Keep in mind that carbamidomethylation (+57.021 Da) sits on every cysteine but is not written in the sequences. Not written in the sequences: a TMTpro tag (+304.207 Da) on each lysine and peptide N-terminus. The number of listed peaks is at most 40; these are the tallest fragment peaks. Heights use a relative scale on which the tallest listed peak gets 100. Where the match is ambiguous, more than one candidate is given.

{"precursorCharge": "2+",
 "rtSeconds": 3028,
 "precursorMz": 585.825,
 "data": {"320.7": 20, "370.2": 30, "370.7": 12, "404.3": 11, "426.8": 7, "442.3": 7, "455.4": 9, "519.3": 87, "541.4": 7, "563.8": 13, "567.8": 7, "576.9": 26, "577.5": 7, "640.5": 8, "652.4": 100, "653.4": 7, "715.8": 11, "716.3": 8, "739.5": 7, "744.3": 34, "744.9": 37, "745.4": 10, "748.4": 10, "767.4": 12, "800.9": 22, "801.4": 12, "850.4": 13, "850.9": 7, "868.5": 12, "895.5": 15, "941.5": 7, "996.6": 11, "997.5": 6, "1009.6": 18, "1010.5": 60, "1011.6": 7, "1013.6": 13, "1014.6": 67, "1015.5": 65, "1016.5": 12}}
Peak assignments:
  652.4 y5
  519.3 b2
  576.9 precursor-H2O²⁺
  895.5 b5
  767.4 y6
  996.6 b6
  404.3 b1
  748.4 b4
  653.4 y5+i
  997.5 b6+i
Assignment: VDQTFTR - 0.99
Elemental formula: C45[13C]7H84N12[15N]2O16 | Share of listed intensity explained: 34% | Protein's organism: Streptomyces formicae

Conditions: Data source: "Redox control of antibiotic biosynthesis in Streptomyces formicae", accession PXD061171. The sample derives from Streptomyces formicae. Conditions of this sample: material: whole-cell biomass; medium: SFM agar; time: 5 days growth. Cleavage enzyme: trypsin. Spectra were acquired by CID fragmentation; the instrument was Orbitrap Eclipse. MS2 resolution: low (0.5 m/z tolerance).